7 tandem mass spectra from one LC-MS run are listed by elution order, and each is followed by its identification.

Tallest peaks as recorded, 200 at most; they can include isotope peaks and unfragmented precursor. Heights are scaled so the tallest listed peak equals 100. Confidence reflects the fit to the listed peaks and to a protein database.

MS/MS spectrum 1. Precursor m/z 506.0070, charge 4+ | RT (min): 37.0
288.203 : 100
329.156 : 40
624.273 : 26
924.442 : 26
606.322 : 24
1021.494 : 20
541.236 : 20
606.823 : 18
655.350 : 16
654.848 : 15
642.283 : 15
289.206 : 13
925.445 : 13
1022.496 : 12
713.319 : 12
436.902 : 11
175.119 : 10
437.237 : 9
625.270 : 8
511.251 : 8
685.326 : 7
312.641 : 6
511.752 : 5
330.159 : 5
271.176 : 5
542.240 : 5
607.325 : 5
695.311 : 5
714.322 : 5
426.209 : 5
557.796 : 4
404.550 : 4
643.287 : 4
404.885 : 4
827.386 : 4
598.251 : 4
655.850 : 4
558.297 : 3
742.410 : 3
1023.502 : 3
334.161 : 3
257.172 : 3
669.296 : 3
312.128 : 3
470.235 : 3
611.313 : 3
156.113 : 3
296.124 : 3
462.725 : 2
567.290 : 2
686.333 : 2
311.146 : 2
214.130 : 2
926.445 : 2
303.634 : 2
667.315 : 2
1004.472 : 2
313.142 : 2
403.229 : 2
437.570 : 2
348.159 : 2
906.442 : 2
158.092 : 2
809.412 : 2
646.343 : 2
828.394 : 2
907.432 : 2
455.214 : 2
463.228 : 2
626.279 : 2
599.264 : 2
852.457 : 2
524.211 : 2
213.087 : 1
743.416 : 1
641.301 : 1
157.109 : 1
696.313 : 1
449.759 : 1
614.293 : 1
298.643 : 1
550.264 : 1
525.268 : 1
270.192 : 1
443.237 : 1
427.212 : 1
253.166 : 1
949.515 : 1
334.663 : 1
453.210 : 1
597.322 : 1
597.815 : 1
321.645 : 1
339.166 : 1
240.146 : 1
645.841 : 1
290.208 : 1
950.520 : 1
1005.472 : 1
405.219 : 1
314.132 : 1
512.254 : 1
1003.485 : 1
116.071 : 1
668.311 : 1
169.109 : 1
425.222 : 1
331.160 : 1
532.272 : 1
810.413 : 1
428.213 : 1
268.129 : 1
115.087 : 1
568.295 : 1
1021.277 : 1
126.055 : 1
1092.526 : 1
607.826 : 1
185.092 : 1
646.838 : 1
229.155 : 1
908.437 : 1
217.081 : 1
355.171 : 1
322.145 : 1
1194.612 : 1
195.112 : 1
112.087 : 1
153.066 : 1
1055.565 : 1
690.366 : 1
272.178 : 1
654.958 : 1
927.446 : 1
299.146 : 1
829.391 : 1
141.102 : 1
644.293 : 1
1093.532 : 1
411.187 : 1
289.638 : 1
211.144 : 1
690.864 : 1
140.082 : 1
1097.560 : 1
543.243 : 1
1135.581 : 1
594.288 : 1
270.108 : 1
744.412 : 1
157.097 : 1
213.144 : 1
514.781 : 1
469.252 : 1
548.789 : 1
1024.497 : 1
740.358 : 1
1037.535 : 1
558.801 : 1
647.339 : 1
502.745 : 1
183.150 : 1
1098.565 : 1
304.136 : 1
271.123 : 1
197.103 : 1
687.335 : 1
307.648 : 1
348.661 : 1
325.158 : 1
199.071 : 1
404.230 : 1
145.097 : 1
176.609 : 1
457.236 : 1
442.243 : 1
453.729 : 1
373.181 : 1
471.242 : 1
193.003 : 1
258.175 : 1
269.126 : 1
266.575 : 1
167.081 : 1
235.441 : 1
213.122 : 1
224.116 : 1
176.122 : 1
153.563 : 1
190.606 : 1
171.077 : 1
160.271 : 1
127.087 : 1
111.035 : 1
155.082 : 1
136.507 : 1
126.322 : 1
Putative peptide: RGDPDTAPPSERPLEDLR
Estimated probability: 99%
Chemical formula: C84H137N27O31 | Precursor error: +0.7 ppm | Cleavages seen: 14 of 17 | Neutral mass: 2019.999 Da | Residues whose order the peaks leave open: R1-G2, S10-E11, P13-L14
Matched peaks: 112.087 is imm(R-NH3), 157.097 is int. PS-CO, 157.109 is y1-H2O, 158.092 is y1-NH3, 167.081 is int. PS-H2O, 175.119 is y1, 176.122 is y1 isotope, 183.150 is int. PL-CO, 185.092 is int. PS, 195.112 is int. PP, 197.103 is b2-NH3, 199.071 is int. DT-H2O, 211.144 is int. PL, 213.087 is int. DP, 214.130 is b2, 217.081 is int. DT, 270.108 is int. GDP, 270.192 is y2-H2O, 271.123 is b5++, 271.176 is y2-NH3, 272.178 is y2-NH3 isotope, 288.203 is y2, 289.206 is y2 isotope, 290.208 is y2 2nd isotope, 296.124 is int. PDT-H2O, 311.146 is b3-H2O, 312.128 is b3-NH3, 312.641 is b6-H2O++, 313.142 is b6-H2O++ isotope, 314.132 is int. PDT, 321.645 is b6++, 322.145 is b6++ isotope, 329.156 is b3, 330.159 is b3 isotope, 331.160 is b3 2nd isotope, 348.159 is b7-H2O++, 348.661 is b7-H2O++ isotope, 355.171 is int. SER-H2O, 373.181 is int. SER, 403.229 is y3, 404.230 is y3 isotope, 404.550 is y10+++, 404.885 is y10+++ isotope, 405.219 is y10+++ 2nd isotope, 411.187 is int. PPSE, 426.209 is b4, 427.212 is b4 isotope, 428.213 is b4 2nd isotope, 436.902 is y11+++, 437.237 is y11+++ isotope, 437.570 is y11+++ 2nd isotope, 449.759 is y7++, 455.214 is int. PLED, 470.235 is int. PSER, 471.242 is int. LEDL, 524.211 is b5-NH3, 532.272 is y4, 541.236 is b5, 542.240 is b5 isotope, 543.243 is b5 2nd isotope, 548.789 is y9-H2O++, 557.796 is y9++, 558.297 is y9++ isotope, 558.801 is y9++ 2nd isotope, 567.290 is int. PPSER, 568.295 is int. PLEDL, 597.322 is y10-H2O++, 597.815 is y10-NH3++, 606.322 is y10++, 606.823 is y10++ isotope, 607.325 is y10++ 2nd isotope, 607.826 is y10++ 3rd isotope, 614.293 is a6, 624.273 is b6-H2O, 625.270 is b6-H2O isotope, 626.279 is b6-H2O 2nd isotope, 642.283 is b6, 643.287 is b6 isotope, 644.293 is b6 2nd isotope, 645.841 is y11-H2O++, 654.848 is y11++, 655.350 is y11++ isotope, 655.850 is y11++ 2nd isotope, 685.326 is a7, 686.333 is a7 isotope, 687.335 is a7 2nd isotope, 690.366 is y12++, 690.864 is y12++ isotope, 695.311 is b7-H2O, 696.313 is b7-H2O isotope, 713.319 is b7, 714.322 is b7 isotope, 742.410 is y6, 743.416 is y6 isotope, 907.432 is b9, 908.437 is b9 isotope, 924.442 is y17-NH3++, 1097.560 is y9-NH3, 1098.565 is y9-NH3 isotope, 1194.612 is y10-NH3

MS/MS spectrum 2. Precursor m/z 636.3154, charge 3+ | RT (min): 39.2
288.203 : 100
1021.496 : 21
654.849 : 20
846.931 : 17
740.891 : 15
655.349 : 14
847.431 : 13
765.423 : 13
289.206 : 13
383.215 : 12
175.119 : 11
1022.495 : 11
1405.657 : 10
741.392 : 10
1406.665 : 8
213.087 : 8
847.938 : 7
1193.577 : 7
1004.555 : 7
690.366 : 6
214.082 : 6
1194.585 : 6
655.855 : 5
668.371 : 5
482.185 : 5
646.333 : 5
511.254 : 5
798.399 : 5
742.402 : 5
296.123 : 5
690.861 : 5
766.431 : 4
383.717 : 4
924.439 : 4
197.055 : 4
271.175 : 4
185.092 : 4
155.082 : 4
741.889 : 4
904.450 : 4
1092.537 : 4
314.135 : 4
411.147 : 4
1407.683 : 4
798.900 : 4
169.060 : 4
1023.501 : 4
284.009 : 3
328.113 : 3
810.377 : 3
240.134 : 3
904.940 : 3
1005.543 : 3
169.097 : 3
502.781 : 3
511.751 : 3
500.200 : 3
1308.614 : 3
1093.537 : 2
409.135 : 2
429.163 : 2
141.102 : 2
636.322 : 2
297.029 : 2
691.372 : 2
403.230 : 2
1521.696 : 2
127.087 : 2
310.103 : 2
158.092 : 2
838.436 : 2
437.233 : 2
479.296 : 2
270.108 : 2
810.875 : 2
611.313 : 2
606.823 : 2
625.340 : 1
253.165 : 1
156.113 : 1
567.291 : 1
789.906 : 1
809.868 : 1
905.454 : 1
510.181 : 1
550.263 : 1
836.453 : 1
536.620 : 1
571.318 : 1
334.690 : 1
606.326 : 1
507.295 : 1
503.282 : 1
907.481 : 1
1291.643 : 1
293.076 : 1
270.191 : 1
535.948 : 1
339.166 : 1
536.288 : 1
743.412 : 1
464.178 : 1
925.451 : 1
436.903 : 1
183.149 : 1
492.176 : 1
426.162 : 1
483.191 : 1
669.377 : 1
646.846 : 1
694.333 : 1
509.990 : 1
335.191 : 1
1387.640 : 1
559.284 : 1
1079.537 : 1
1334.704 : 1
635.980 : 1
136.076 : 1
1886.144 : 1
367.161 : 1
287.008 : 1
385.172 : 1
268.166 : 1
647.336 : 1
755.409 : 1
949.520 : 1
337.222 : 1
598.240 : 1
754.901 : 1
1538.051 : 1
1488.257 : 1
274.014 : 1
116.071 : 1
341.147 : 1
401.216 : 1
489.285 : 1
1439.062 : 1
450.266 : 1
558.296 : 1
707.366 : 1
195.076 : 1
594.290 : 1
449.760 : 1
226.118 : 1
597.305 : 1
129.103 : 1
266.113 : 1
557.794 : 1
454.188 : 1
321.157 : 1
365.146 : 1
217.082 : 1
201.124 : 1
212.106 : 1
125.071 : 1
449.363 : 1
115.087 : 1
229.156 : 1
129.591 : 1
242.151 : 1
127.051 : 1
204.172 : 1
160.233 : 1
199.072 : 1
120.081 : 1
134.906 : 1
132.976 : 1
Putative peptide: [+42.0106]-GDPDTAPPSERPLEDLR
Estimated probability: 90%
Chemical formula: C80H127N23O31 | Precursor error: +9.2 ppm | Cleavages seen: 12 of 16 | Neutral mass: 1905.924 Da | Residues whose order the peaks leave open: S9-E10, R11-E14
Matched peaks: 141.102 is int. AP-CO, 158.092 is y1-NH3, 169.097 is int. AP, 175.119 is y1, 185.092 is int. PS, 197.055 is b2-H2O, 199.072 is int. DT-H2O, 213.087 is int. DP, 217.082 is int. DT, 270.191 is y2-H2O, 271.175 is y2-NH3, 288.203 is y2, 289.206 is y2 isotope, 296.123 is int. PDT-H2O, 314.135 is int. PDT, 328.113 is int. DPD, 385.172 is int. PDTA, 403.230 is y3, 409.135 is b4-H2O, 429.163 is int. DPDT, 449.760 is y7++, 450.266 is y7++ isotope, 510.181 is b5-H2O, 557.794 is y9++, 558.296 is y9++ isotope, 567.291 is int. PPSER, 606.326 is y10++, 646.333 is y11-NH3++, 654.849 is y11++, 655.349 is y11++ isotope, 655.855 is y11++ 2nd isotope, 690.366 is y12++, 690.861 is y12++ isotope, 740.891 is y13++, 741.392 is y13++ isotope, 741.889 is y13++ 2nd isotope, 798.399 is y14++, 798.900 is y14++ isotope, 846.931 is y15++, 847.431 is y15++ isotope, 847.938 is y15++ 2nd isotope, 904.450 is y16++

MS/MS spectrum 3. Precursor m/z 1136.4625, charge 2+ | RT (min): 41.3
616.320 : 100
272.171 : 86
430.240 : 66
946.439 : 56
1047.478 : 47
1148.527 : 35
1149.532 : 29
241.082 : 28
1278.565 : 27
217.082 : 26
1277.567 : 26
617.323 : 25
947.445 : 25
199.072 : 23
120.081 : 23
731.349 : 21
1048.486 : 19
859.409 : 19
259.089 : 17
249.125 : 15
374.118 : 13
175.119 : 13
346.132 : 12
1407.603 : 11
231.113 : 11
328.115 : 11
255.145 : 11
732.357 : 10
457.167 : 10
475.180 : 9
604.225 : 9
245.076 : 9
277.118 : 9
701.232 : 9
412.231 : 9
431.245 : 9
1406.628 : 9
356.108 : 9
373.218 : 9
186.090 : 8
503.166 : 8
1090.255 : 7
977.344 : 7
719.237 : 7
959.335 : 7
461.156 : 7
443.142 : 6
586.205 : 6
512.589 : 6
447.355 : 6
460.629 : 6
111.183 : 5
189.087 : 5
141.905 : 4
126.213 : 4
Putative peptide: EFSEEDEEETTSQDWGTPR
Estimated probability: 99%
Chemical formula: C94H134N24O42 | Precursor error: +0.7 ppm | Cleavages seen: 13 of 18 | Neutral mass: 2270.910 Da | Residues whose order the peaks leave open: E1-F2, S3-E7
Matched peaks: 120.081 is imm(F), 175.119 is y1, 189.087 is int. TS, 199.072 is int. SE-H2O, 217.082 is int. SE, 245.076 is int. ED, 249.125 is a2, 255.145 is y2-NH3, 272.171 is y2, 277.118 is b2, 356.108 is int. EED-H2O, 373.218 is y3, 374.118 is int. EED, 412.231 is y4-H2O, 430.240 is y4, 431.245 is y4 isotope, 475.180 is b4-H2O, 604.225 is b5-H2O, 616.320 is y5, 617.323 is y5 isotope, 731.349 is y6, 732.357 is y6 isotope, 859.409 is y7, 946.439 is y8, 947.445 is y8 isotope, 977.344 is b8-H2O, 1047.478 is y9, 1048.486 is y9 isotope, 1148.527 is y10, 1149.532 is y10 isotope, 1277.567 is y11, 1278.565 is y11 isotope, 1406.628 is y12

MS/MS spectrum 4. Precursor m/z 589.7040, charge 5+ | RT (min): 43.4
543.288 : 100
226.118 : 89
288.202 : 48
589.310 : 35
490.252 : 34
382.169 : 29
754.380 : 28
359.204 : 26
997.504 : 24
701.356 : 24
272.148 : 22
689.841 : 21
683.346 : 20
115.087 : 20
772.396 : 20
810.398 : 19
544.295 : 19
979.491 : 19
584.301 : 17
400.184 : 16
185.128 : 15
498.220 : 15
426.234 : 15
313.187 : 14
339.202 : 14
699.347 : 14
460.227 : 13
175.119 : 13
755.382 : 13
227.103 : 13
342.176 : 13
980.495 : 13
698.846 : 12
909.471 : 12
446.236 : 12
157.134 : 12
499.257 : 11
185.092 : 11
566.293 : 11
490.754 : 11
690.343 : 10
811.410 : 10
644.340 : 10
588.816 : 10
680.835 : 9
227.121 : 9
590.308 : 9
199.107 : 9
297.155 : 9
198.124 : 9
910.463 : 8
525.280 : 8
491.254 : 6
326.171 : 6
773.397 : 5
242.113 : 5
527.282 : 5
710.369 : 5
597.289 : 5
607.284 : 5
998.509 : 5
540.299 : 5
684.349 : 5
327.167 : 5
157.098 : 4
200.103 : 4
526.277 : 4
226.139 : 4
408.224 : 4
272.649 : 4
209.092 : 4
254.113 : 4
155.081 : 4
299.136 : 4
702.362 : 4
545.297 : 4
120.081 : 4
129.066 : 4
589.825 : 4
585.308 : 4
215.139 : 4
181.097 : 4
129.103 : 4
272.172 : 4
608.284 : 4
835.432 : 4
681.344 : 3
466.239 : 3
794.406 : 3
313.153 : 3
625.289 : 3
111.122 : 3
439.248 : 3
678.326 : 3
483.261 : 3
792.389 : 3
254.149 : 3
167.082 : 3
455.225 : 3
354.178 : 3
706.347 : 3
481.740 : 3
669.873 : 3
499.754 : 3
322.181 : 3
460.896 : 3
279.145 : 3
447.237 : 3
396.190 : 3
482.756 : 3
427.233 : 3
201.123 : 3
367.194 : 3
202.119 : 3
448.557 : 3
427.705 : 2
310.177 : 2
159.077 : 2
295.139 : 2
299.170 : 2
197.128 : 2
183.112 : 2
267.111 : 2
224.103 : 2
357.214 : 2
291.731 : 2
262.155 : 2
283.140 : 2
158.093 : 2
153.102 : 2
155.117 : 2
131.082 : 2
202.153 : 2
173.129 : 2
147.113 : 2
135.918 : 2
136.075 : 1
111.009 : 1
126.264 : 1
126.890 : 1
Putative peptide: LAQPSSPEVLTPQLSPGSGTPQAGTPSPSR
Estimated probability: 90%
Chemical formula: C126H206N36O45 | Precursor error: -3.4 ppm | Cleavages seen: 14 of 29 | Neutral mass: 2943.484 Da | Residues whose order the peaks leave open: L1-A2, P4-S6, P7-E8, L10-S15, P16-T20, P21-Q22, P28-S29
Matched peaks: 129.066 is int. AG, 131.082 is int. GT-CO, 155.081 is int. PG, 157.098 is int. PS-CO, 157.134 is a2, 158.093 is y1-NH3, 159.077 is int. GT, 167.082 is int. PS-H2O, 173.129 is int. LS-CO, 175.119 is y1, 181.097 is int. TP-H2O, 183.112 is int. LS-H2O, 185.092 is int. PS, 185.128 is b2, 197.128 is int. LT-H2O, 198.124 is int. QP-CO, 199.107 is int. TP, 200.103 is int. AQ, 201.123 is int. LS, 209.092 is int. PE-H2O, 215.139 is int. LT, 224.103 is int. SPG-H2O, 226.118 is int. QP, 227.103 is int. PE, 227.121 is int. QP isotope, 242.113 is int. SPG, 272.148 is y5++, 272.649 is y5++ isotope, 295.139 is int. QPS-H2O, 297.155 is int. AQP, 299.136 is int. PGSG, 313.153 is int. QPS, 313.187 is b3, 326.171 is int. PEV, 327.167 is int. TPQ, 339.202 is int. PQL, 342.176 is y3-NH3, 354.178 is int. PQAG, 359.204 is y3, 400.184 is int. QPSS, 426.234 is int. PQLS, 446.236 is y4, 447.237 is y4 isotope, 455.225 is int. PQAGT, 490.252 is y10-H2O++, 490.754 is y10-H2O++ isotope, 491.254 is y10-H2O++ 2nd isotope, 498.220 is int. PSSPE, 499.257 is y10++, 499.754 is y10++ isotope, 525.280 is y5-H2O, 540.299 is int. PEVLT, 543.288 is y5, 544.295 is y5 isotope, 545.297 is y5 2nd isotope, 566.293 is b6-H2O, 584.301 is b6, 585.308 is b6 isotope, 597.289 is int. PSSPEV, 644.340 is y6, 683.346 is y7-H2O, 684.349 is y7-H2O isotope, 689.841 is y15-H2O++, 690.343 is y15-H2O++ isotope, 698.846 is y15++, 699.347 is y15++ isotope, 701.356 is y7, 702.362 is y7 isotope, 754.380 is y8-H2O, 755.382 is y8-H2O isotope, 772.396 is y8, 773.397 is y8 isotope, 792.389 is b8-H2O, 810.398 is b8, 909.471 is b9, 979.491 is y10-H2O, 980.495 is y10-H2O isotope, 997.504 is y10, 998.509 is y10 isotope

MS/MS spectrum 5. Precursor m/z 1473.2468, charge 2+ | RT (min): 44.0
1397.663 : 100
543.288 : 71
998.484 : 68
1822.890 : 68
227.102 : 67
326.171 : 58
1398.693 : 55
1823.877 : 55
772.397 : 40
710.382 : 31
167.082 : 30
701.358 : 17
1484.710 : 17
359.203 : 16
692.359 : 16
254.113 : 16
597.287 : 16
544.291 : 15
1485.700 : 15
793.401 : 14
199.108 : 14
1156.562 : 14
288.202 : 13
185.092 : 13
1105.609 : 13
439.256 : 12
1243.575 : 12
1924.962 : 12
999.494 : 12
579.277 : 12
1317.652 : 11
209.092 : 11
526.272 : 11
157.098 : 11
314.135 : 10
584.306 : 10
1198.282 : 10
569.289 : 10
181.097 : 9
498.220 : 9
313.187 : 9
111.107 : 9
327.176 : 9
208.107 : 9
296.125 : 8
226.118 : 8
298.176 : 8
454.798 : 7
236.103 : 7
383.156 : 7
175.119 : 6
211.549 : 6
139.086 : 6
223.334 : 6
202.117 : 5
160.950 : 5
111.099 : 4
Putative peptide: LAQPSSPEVLTPQLSPGSGTPQ[+0.9840]AGTPSPSR
Estimated probability: 90%
Chemical formula: C126H205N35O46 | Precursor error: +0.4 ppm | Cleavages seen: 12 of 29 | Neutral mass: 2944.479 Da | Residues whose order the peaks leave open: L1-Q3, P4-S6, P7-T11, P12-L14, P16-S18, G19-T20, P21-Q22, G24-T25, P26-S27, P28-S29
Matched peaks: 157.098 is int. PS-CO, 167.082 is int. PS-H2O, 175.119 is y1, 181.097 is int. TP-H2O, 185.092 is int. PS, 199.108 is int. TP, 209.092 is int. PE-H2O, 226.118 is int. QP, 227.102 is int. PE, 296.125 is int. SPE-H2O, 298.176 is int. LSP, 313.187 is b3, 314.135 is int. SPE, 326.171 is int. PEV, 327.176 is int. PEV isotope, 359.203 is y3, 439.256 is int. PEVL, 498.220 is int. PSSPE, 543.288 is y5, 544.291 is y5 isotope, 584.306 is b6, 597.287 is int. PSSPEV, 701.358 is y7, 772.397 is y8, 998.484 is y10, 999.494 is y10 isotope, 1156.562 is y12, 1397.663 is y15, 1484.710 is y16, 1485.700 is y16 isotope, 1822.890 is y19

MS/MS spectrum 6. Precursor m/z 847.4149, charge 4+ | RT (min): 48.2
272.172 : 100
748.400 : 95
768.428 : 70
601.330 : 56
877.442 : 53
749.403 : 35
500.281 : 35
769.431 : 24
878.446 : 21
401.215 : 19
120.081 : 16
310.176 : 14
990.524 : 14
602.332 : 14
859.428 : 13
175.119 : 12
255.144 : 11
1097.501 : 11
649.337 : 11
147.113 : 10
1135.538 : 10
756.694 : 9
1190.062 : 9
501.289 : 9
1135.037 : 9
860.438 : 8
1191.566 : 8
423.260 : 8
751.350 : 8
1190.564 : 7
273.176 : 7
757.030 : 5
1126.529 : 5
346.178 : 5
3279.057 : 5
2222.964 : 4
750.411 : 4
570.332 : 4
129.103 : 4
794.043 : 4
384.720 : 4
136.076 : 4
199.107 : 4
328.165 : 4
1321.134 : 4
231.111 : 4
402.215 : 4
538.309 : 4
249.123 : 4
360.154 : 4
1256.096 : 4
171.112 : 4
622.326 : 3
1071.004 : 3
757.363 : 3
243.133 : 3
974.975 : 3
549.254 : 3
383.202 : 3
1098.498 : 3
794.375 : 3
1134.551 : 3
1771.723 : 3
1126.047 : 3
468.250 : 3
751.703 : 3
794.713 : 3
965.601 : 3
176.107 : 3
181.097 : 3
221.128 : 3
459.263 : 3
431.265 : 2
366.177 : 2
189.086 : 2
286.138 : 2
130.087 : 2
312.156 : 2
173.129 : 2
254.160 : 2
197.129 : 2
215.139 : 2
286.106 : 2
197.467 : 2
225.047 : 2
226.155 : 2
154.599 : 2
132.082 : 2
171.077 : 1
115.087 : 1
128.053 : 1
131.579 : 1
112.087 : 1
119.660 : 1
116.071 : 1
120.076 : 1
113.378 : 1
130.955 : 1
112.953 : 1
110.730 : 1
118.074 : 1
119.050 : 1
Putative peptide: [+43.0058]-QWGPLEREPVRGQC[+57.0215]LDSTDQLEFTVEPR via the M+1 peak
Estimated probability: 85%
Chemical formula: C145H225N43O49S | Cleavages seen: 9 of 27 | Neutral mass: 3385.630 Da (M+1 peak) | Residues whose order the peaks leave open: Q1-D19
Matched peaks: 112.087 is imm(R-NH3), 120.081 is imm(F), 171.077 is int. ST-H2O, 175.119 is y1, 189.086 is int. ST, 197.129 is int. PV, 215.139 is int. LE-CO, 221.128 is int. FT-CO, 231.111 is int. FT-H2O, 243.133 is int. LE, 249.123 is int. FT, 254.160 is y2-H2O, 255.144 is y2-NH3, 272.172 is y2, 273.176 is y2 isotope, 383.202 is y3-H2O, 401.215 is y3, 402.215 is y3 isotope, 500.281 is y4, 501.289 is y4 isotope, 538.309 is int. PVRGQ, 601.330 is y5, 602.332 is y5 isotope, 748.400 is y6, 749.403 is y6 isotope, 750.411 is y6 2nd isotope, 756.694 is b19+++, 757.030 is b19+++ isotope, 757.363 is b19+++ 2nd isotope, 859.428 is y7-H2O, 860.438 is y7-H2O isotope, 877.442 is y7, 878.446 is y7 isotope, 990.524 is y8

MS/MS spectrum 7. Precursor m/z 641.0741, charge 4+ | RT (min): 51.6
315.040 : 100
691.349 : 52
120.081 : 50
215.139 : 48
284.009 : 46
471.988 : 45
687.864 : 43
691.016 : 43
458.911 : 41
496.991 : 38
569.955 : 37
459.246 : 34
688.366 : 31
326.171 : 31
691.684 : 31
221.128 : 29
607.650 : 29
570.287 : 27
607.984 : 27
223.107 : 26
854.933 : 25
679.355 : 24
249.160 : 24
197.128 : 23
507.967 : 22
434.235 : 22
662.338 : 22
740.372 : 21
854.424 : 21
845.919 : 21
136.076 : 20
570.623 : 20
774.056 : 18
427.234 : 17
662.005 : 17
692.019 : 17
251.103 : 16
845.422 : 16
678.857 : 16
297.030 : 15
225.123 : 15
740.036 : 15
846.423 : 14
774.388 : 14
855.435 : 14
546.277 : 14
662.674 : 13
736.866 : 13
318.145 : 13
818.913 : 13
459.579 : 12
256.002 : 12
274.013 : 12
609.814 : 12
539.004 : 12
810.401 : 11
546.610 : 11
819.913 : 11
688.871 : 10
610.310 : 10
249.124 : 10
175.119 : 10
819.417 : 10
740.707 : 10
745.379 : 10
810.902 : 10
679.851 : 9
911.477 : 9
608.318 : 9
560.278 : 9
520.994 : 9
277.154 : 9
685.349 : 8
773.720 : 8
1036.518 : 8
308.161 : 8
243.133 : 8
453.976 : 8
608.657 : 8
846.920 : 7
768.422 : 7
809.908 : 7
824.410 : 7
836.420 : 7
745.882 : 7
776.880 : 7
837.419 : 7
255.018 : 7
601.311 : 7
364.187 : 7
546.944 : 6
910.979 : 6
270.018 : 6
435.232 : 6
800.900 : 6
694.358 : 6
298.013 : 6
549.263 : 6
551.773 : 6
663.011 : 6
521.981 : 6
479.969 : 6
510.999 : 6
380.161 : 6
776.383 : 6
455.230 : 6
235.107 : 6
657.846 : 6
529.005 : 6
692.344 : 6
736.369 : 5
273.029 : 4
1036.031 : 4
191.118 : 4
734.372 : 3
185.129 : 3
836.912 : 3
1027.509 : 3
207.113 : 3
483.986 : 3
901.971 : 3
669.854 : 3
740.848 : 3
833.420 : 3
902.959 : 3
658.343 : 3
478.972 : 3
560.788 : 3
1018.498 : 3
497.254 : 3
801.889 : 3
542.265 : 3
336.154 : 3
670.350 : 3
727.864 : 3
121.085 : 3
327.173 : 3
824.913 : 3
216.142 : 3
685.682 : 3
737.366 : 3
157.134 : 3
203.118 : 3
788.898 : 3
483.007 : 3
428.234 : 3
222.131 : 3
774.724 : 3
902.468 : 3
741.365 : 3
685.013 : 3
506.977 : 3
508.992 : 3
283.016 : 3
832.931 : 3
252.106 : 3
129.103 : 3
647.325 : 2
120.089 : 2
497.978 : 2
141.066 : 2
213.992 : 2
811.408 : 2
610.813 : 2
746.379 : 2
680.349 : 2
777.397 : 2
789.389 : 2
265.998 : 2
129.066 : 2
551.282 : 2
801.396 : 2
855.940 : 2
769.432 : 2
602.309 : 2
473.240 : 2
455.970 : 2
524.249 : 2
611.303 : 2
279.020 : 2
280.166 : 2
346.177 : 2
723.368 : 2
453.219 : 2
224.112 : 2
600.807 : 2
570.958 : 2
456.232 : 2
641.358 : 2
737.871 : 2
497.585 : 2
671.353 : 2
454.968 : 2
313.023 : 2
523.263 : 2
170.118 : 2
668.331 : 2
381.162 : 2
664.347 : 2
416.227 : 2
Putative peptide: ELTFSYIAFDGVVGSGGRRDSTAR
Estimated probability: 99%
Chemical formula: C111H173N33O37 | Precursor error: +0.1 ppm | Cleavages seen: 13 of 23 | Neutral mass: 2560.267 Da | Residues whose order the peaks leave open: E1-L2, G11-V12, V13-R19, S21-A23
Matched peaks: 120.081 is imm(F), 121.085 is imm(F) isotope, 136.076 is imm(Y), 157.134 is int. IA-CO, 175.119 is y1, 185.129 is int. IA, 207.113 is int. FS-CO, 215.139 is a2, 216.142 is a2 isotope, 221.128 is int. TF-CO, 222.131 is int. TF-CO isotope, 223.107 is int. SY-CO, 224.112 is int. SY-CO isotope, 225.123 is b2-H2O, 235.107 is int. FS, 243.133 is b2, 249.124 is int. TF, 249.160 is int. YI-CO, 251.103 is int. SY, 252.106 is int. SY isotope, 277.154 is int. YI, 318.145 is int. TFS-H2O, 326.171 is b3-H2O, 327.173 is b3-H2O isotope, 336.154 is int. TFS, 346.177 is int. SYI-H2O, 364.187 is int. SYI, 416.227 is y4-H2O, 428.234 is int. RRD, 434.235 is y4, 458.911 is y14+++, 459.246 is y14+++ isotope, 459.579 is y14+++ 2nd isotope, 473.240 is b4-H2O, 497.254 is y15+++, 497.585 is y15+++ isotope, 523.263 is y10-NH3++, 546.277 is y16+++, 546.610 is y16+++ isotope, 546.944 is y16+++ 2nd isotope, 549.263 is y5, 551.282 is y11-H2O++, 551.773 is y11-NH3++, 569.955 is y17+++, 570.287 is y17+++ isotope, 570.623 is y17+++ 2nd isotope, 570.958 is y17+++ 3rd isotope, 601.311 is y12-NH3++, 607.650 is y18+++, 607.984 is y18+++ isotope, 608.318 is y18+++ 2nd isotope, 608.657 is y18+++ 3rd isotope, 609.814 is y12++, 662.005 is y19+++, 662.338 is y19+++ isotope, 662.674 is y19+++ 2nd isotope, 663.011 is y19+++ 3rd isotope, 678.857 is y14-H2O++, 679.355 is y14-NH3++, 679.851 is y14-NH3++ isotope, 680.349 is y14-NH3++ 2nd isotope, 687.864 is y14++, 688.366 is y14++ isotope, 688.871 is y14++ 2nd isotope, 691.016 is y20+++, 691.349 is y20+++ isotope, 691.684 is y20+++ 2nd isotope, 692.019 is y20+++ 3rd isotope, 736.369 is y15-H2O++, 736.866 is y15-NH3++, 737.366 is y15-NH3++ isotope, 737.871 is y15-NH3++ 2nd isotope, 740.036 is y21+++, 740.372 is y21+++ isotope, 740.707 is y21+++ 2nd isotope, 745.379 is y15++, 745.882 is y15++ isotope, 746.379 is y15++ 2nd isotope, 773.720 is y22+++, 774.056 is y22+++ isotope, 774.388 is y22+++ 2nd isotope, 774.724 is y22+++ 3rd isotope, 809.908 is y16-H2O++, 810.401 is y16-NH3++, 810.902 is y16-NH3++ isotope, 811.408 is y16-NH3++ 2nd isotope, 818.913 is y16++, 819.417 is y16++ isotope, 819.913 is y16++ 2nd isotope, 836.420 is b7-H2O, 837.419 is b7-H2O isotope, 845.422 is y17-H2O++, 845.919 is y17-NH3++, 846.423 is y17-NH3++ isotope, 846.920 is y17-NH3++ 2nd isotope, 854.424 is b7, 855.435 is b7 isotope, 901.971 is y18-H2O++, 902.468 is y18-H2O++ isotope, 910.979 is y18++, 911.477 is y18++ isotope, 1027.509 is y20-NH3++

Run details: Taxon: Homo sapiens. Proteins were cut into peptides with trypsin. Fragmentation mode: HCD.